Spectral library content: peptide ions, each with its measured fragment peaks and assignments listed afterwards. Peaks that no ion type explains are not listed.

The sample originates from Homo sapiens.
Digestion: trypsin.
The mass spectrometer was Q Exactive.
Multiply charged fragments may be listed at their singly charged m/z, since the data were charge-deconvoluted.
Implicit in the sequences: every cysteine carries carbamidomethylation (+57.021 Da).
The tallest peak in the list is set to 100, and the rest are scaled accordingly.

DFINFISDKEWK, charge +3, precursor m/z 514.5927
120.081 34 F immonium
129.102 3 y1-H2O+
147.113 7 y1+
228.134 20 IN internal
234.124 15 NF-CO internal
235.107 100 a2+
245.092 4 b2-H2O+
262.119 12 NF internal
263.102 23 b2+
333.191 13 y2+
375.202 15 FIN internal
453.238 3 y7++
590.327 8 y4+
631.826 2 y10-NH3++
792.387 41 y6+
905.470 28 y7+
1052.540 20 y8+
1149.553 12 y9-NH3+
1166.581 45 y9+
1279.665 39 y10+
Confidence in the match: near certain

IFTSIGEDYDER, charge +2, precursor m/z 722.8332
120.081 25 F immonium
171.076 4 TS-H2O internal
175.119 7 y1+
189.086 3 TS internal
221.128 2 FT-CO internal
233.165 51 a2+
249.122 6 FT internal
261.159 34 b2+
284.160 6 TSI-H2O internal
302.169 1 TSI internal
304.161 29 y2+
344.195 3 b3-H2O+
362.206 9 b3+
419.186 1 y3+
431.228 19 b4-H2O+
449.236 4 b4+
498.715 3 y8++
544.309 4 b5-H2O+
582.250 8 y4+
697.278 9 y5+
826.317 12 y6+
883.341 100 y7+
996.424 23 y8+
1083.458 36 y9+
1184.503 69 y10+
1313.562 11 y11-H2O+
1331.570 8 y11+
Confidence in the match: near certain